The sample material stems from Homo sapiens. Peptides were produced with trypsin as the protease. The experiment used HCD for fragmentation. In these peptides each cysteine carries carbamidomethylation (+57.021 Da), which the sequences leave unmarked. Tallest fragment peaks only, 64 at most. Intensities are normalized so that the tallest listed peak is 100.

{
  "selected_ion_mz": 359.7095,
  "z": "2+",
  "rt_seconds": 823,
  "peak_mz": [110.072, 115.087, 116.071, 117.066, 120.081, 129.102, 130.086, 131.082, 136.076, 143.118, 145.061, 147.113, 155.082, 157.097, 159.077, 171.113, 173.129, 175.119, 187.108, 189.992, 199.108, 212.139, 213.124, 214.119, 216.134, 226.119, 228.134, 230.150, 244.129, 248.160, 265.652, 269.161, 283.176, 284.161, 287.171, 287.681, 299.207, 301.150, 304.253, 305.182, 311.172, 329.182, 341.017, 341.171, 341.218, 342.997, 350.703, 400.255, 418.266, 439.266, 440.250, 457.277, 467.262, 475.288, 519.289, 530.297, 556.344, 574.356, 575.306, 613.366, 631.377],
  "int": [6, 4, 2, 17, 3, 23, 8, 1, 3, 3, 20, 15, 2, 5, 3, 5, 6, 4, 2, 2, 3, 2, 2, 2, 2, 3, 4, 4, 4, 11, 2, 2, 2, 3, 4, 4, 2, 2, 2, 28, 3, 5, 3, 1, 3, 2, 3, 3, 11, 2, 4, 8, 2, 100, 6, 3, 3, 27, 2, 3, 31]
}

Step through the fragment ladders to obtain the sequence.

The neutral mass of the precursor (m/z 359.7095, 2+) is 717.404 Da.

y ladder, read from the C-terminal end, beginning with water plus a proton (19.018):
y1 147.113: +128.095 = K
y2 248.160: +101.047 = T
y3 305.182: +57.022 = G
y4 418.266: +113.084 = L/I
y5 475.288: +57.022 = G
y6 574.356: +99.068 = V
y7 631.377: +57.021 = G
MH+ minus the last y ion: 87.03 = S

b ions read from the N-terminal end; the starting point is a proton (1.007):
b2 145.061: +144.054 = possibly G + S
b3 244.129: +99.068 = V
b4 301.150: +57.021 = G

Sequence matched: SGVGLGTK (theoretical mass 717.402 Da). Note that the steps do not separate L from I.

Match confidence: 0.99
Peak annotations: 475.29 y5; 631.38 y7; 305.18 y3; 574.36 y6; 129.10 y1-18; 145.06 b2; 117.07 a2; 147.11 y1; 418.27 y4; 248.16 y2; 457.28 y5-18; 130.09 y1-17; 329.18 int GLGT; 171.11 int GL; 157.10 int GV; 287.17 y3-18; 230.15 y2-18; 228.13 int GLG; 287.68 y6(2+); 244.13 b3; 556.34 y6-18; 159.08 int GT; 400.26 y4-18; 143.12 int GL-28; 613.37 y7-18; 226.12 b3-18; 350.70 precursor-18(2+); 214.12 int GVG; 216.13 a3; 301.15 b4; 131.08 int GT-28